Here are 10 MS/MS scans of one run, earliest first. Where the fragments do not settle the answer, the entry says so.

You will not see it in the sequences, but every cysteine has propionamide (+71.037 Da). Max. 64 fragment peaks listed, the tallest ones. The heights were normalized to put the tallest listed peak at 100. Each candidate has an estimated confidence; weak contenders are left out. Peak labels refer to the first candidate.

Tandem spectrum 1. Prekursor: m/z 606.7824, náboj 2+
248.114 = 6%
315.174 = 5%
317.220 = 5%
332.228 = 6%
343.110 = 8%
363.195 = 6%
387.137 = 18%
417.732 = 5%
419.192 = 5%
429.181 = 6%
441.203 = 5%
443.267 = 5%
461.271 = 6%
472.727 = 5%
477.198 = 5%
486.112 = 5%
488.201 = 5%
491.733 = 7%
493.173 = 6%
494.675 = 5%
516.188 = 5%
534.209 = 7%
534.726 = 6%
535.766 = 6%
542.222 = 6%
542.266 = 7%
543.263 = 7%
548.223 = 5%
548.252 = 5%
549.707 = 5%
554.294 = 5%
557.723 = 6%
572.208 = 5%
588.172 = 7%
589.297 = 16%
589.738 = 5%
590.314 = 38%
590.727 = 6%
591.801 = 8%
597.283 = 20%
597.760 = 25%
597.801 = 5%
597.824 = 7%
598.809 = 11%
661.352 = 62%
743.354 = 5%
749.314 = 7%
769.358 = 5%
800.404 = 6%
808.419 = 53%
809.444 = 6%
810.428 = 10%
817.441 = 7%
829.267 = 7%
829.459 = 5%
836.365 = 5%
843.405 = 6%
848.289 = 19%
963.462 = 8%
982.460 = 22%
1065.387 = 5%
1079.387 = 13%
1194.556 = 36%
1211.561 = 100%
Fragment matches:
661.352 → y6
808.419 → y7
590.314 → y5
982.460 → y8
387.137 → b3-H2O
491.733 → y8(2+)
542.266 → y9(2+)
534.209 → b4-H2O
461.271 → y4
332.228 → y3
443.267 → y4-H2O
477.198 → int FAEE
Assignment: ETCFAEEGKK (prob. 0.99)
PTMs: only the fixed ones | Observed mass: 1211.550 Da | Order taken from the database: G8-K10

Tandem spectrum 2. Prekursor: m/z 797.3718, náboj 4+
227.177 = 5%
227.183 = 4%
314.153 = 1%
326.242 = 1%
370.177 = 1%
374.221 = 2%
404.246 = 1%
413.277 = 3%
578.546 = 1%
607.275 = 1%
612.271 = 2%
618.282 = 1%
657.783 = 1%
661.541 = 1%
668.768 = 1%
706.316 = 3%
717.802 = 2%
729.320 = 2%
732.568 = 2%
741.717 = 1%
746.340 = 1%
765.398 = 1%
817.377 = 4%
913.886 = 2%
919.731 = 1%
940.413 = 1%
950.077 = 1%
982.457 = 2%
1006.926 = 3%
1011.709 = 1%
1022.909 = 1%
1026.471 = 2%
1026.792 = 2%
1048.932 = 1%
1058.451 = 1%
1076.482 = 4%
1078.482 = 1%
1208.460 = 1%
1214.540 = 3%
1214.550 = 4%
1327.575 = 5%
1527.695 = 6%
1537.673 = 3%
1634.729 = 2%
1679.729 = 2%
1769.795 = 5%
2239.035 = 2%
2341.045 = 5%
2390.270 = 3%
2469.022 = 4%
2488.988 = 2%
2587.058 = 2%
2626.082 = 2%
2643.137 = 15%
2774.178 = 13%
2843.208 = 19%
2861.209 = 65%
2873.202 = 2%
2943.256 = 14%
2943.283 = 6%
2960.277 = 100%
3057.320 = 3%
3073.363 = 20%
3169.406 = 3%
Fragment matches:
2960.277 → y25
2861.209 → y24
3073.363 → y26
2843.208 → y24-H2O
2643.137 → y22
2943.256 → y25-NH3
2774.178 → y23
1527.695 → y13
1769.795 → y15
227.177 → b2
2341.045 → y20
1327.575 → y11
1076.482 → y9
817.377 → y7
413.277 → b4
2239.035 → b19
2626.082 → y22-NH3
729.320 → y6-NH3
374.221 → y3
326.242 → b3
607.275 → y10(2+)
746.340 → y6
618.282 → y5
1058.451 → y9-H2O
Assignment: LLVSMCQGNRDENQSINHQMAQEDAQR (prob. 0.99)
PTMs: only the fixed ones | Observed mass: 3185.458 Da | Order taken from the database: C6-Q7, G8-E12, N13-Q14, S15-I16, E23-D24, A25-R27

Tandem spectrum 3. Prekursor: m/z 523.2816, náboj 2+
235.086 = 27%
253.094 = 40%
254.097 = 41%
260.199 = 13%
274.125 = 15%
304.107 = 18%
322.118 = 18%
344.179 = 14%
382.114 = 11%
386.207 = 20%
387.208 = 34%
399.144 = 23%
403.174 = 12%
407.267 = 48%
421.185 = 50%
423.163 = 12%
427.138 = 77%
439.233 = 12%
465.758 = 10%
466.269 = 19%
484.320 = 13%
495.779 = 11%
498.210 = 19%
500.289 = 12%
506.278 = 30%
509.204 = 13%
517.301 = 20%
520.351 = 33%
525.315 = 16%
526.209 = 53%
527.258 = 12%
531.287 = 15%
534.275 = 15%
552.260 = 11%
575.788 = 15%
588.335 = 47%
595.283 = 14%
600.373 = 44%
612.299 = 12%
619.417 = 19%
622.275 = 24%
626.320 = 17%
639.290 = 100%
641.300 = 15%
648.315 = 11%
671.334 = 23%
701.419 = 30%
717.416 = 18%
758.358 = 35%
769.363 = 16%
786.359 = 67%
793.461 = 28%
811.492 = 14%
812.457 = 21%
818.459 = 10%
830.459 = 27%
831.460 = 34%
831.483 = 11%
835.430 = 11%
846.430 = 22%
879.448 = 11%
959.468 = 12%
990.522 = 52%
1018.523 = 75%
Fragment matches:
639.290 → b5
427.138 → b3
786.359 → b6
526.209 → b4
407.267 → y3
253.094 → b2
387.208 → int CVL
520.351 → y4
793.461 → y6
235.086 → b2-H2O
399.144 → a3
498.210 → a4
619.417 → y5
534.275 → int CVLF
260.199 → y2
465.758 → y7(2+)
Assignment: DHCVLFLK (prob. 0.99)
PTMs: only the fixed ones | Observed mass: 1044.549 Da | Order taken from the database: L7-K8

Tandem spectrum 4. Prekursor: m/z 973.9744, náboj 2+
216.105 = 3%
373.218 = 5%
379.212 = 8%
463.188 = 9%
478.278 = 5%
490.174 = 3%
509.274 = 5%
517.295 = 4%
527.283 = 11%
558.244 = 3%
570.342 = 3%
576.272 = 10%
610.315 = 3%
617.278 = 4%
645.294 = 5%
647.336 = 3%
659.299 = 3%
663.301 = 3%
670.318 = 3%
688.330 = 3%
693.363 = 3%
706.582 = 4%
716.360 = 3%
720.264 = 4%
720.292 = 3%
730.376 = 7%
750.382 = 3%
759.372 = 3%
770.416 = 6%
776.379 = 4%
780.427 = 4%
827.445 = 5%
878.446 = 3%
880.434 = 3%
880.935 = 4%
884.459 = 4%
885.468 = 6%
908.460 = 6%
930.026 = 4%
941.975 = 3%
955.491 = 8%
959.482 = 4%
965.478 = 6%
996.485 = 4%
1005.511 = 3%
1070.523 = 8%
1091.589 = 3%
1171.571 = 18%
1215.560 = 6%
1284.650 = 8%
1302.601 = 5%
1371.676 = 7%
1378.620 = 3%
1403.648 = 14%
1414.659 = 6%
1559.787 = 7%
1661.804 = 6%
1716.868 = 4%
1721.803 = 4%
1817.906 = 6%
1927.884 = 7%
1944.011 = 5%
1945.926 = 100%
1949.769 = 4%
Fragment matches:
1171.571 → y13
576.272 → b5
463.188 → b4
1284.650 → y14
955.491 → y11
1070.523 → y12
1371.676 → y15
965.478 → precursor-NH3(2+)
770.416 → y8
827.445 → y9
373.218 → y3
645.294 → b6-H2O
776.379 → b7
884.459 → y10
941.975 → precursor-CH4SO(2+)
663.301 → b6
1378.620 → b15
Assignment: SM[Oxidation]EVLSITDAGGGGSPVPTR (prob. 0.99)
PTMs: oxidation on M2 | Observed mass: 1945.934 Da | Order taken from the database: S1-V4, G13-S15, P16-V17, P18-R20

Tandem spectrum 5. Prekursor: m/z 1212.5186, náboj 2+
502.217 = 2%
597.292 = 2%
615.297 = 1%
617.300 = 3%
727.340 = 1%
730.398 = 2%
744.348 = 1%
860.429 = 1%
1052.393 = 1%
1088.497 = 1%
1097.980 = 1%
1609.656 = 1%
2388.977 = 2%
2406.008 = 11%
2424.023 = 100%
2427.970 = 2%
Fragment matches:
2424.023 → precursor
617.300 → y5
502.217 → b5
597.292 → b6-H2O
1088.497 → y9
744.348 → b7
615.297 → b6
1609.656 → y13
Assignment: ETVGDLEAMNEM[Oxidation]NDELQENAR (prob. 0.45); else ETVGDLEAM[Oxidation]NEMNDELQENAR (prob. 0.45)
Localization is not certain.
Observed mass: 2423.023 Da

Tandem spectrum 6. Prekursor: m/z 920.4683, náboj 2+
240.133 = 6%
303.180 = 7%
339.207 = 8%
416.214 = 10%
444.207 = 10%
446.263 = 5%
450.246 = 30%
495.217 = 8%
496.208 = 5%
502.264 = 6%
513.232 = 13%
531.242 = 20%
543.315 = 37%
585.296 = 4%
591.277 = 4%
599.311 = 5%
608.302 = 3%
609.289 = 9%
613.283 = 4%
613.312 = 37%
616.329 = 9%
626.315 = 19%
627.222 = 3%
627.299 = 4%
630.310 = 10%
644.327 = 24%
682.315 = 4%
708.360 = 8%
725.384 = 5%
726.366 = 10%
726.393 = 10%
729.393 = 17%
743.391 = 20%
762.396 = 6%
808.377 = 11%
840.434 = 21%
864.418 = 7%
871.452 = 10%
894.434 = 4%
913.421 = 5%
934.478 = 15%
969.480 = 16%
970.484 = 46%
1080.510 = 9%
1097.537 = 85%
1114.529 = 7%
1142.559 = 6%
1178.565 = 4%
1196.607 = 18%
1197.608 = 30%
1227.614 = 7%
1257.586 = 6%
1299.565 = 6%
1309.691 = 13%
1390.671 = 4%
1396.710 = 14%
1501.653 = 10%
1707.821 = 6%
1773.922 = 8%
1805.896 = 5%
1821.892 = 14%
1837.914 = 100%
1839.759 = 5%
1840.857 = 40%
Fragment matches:
613.312 → y4
450.246 → y3
840.434 → y6
969.480 → y7
871.452 → b7
1080.510 → y8-H2O
1227.614 → b10
725.384 → b6-NH3
1390.671 → b11
Assignment: KIIEEEEEINYM[Oxidation]KR (prob. 0.75); else KIIEEEEENIYM[Oxidation]KR (prob. 0.15)
The peaks leave doubt about the order of one residue pair.
Observed mass: 1838.922 Da

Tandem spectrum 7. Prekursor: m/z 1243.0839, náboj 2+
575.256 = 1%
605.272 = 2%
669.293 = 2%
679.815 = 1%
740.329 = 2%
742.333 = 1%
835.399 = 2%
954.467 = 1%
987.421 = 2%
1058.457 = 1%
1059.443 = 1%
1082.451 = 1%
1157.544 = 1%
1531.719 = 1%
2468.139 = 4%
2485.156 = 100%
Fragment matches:
740.329 → b7
987.421 → y9
835.399 → b8-H2O
605.272 → y5
1058.457 → y10
1531.719 → y15
1157.544 → y11
742.333 → y6
575.256 → b6-H2O
954.467 → b9
Assignment: ATSDFAFITSSSLVATSGHSNDNR (prob. 0.90)
PTMs: none | Observed mass: 2484.153 Da | Order taken from the database: A1-F7, I8-T9, S10-L13, T16-G18, S20-R24

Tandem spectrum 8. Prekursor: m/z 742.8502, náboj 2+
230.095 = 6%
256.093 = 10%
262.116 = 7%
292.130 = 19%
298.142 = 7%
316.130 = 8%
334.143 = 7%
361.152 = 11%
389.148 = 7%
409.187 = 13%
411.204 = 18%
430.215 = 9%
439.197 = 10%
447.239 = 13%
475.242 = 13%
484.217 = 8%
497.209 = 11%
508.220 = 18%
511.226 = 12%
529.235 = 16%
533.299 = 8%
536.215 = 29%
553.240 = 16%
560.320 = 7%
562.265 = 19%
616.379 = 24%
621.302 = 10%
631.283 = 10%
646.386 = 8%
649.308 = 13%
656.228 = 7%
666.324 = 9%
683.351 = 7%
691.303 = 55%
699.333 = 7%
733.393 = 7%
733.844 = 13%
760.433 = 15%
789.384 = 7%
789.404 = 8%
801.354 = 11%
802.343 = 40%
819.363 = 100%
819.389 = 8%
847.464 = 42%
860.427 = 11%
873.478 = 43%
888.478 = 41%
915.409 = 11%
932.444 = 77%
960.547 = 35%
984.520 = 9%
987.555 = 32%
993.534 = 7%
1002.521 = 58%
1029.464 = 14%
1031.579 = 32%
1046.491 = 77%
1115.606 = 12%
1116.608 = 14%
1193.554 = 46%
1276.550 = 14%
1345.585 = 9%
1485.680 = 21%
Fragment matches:
819.363 → y6
932.444 → y7
1046.491 → y8
691.303 → y5
1193.554 → y9
802.343 → y6-NH3
536.215 → b5-NH3
562.265 → y4
292.130 → b3
411.204 → a4
553.240 → b5
1029.464 → y8-NH3
649.308 → b6-NH3
733.844 → precursor-H2O(2+)
447.239 → y3
409.187 → int FFN
915.409 → y7-NH3
801.354 → y6-H2O
439.197 → b4
666.324 → b6
430.215 → y3-NH3
699.333 → y11(2+)
262.116 → int FN
Assignment: SGFFNLQEDNWK (prob. 0.99)
PTMs: none | Observed mass: 1483.686 Da | Order taken from the database: G2-F3, N10-K12

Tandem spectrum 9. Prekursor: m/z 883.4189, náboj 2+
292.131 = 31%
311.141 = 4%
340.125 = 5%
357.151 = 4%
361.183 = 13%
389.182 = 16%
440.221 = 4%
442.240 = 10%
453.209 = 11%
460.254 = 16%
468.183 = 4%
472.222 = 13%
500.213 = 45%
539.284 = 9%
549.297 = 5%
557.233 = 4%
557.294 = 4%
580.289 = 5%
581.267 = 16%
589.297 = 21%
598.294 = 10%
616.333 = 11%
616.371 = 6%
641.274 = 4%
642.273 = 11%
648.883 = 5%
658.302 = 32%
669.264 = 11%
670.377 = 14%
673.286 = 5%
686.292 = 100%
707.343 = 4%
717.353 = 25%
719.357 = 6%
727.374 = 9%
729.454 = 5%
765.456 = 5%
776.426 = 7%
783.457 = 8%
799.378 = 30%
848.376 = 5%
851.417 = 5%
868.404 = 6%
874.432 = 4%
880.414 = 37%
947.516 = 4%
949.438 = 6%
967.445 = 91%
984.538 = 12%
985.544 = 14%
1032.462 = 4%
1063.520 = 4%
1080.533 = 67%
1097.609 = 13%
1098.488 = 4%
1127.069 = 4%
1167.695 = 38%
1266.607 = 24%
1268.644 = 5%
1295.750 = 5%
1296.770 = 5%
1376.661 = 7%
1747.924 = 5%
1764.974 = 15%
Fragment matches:
686.292 → b5
967.445 → y8
1080.533 → y9
500.213 → b4
880.414 → y7
658.302 → a5
292.131 → int YQ
799.378 → b6
717.353 → y6
1266.607 → y10
589.297 → y5
389.182 → int PYQ
460.254 → y4
361.183 → y3
472.222 → a4
669.264 → b5-NH3
442.240 → y4-H2O
1376.661 → y11-H2O
868.404 → b7-H2O
949.438 → y8-H2O
Assignment: [Gln->pyro-Glu]-QPYQWLSYQEVADR (prob. 0.99)
PTMs: cyclisation to pyroglutamate on the N-terminus | Observed mass: 1764.823 Da | Order taken from the database: Q1-Q4, A12-R14

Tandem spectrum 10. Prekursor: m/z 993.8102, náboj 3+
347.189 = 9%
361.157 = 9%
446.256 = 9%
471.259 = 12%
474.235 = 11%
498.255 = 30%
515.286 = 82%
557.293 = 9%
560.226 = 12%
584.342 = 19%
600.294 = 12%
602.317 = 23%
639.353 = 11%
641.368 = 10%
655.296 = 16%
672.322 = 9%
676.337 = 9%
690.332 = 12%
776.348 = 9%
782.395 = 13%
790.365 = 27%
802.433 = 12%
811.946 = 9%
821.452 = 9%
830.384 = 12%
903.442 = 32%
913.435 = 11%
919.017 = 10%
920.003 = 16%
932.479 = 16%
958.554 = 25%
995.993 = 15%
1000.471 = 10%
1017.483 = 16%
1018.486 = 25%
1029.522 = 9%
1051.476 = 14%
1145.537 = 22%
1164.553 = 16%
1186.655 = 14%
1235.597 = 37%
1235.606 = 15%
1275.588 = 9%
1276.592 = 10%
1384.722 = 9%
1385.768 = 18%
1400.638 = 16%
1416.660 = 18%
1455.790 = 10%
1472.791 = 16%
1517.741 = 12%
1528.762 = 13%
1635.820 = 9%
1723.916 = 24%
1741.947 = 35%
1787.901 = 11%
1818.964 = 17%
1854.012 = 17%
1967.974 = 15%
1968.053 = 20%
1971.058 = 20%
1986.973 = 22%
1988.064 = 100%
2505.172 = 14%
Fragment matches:
1235.597 → b11
903.442 → y8
790.365 → y7
1145.537 → y10
1416.660 → y13
1164.553 → b10
1017.483 → y9
1051.476 → b9
474.235 → b4
1000.471 → y9-NH3
446.256 → y4
361.157 → b3
Assignment: SCVLFNCAALASQIAAEQNLDNDEGLK (prob. 0.90)
PTMs: only the fixed ones | Observed mass: 2978.409 Da | Order taken from the database: S1-V3, F5-A9, S12-I14, A15-E17, D21-D23, E24-K27

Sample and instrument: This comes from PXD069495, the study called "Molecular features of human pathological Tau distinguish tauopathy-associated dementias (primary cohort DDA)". This sample is of Homo sapiens origin. Recorded for this sample: material: cerebral cortex; clinical group: Alzheimer disease; extract: sarkosyl-insoluble fraction. Protein cleavage by trypsin. Measurements were performed with timsTOF Pro as the instrument.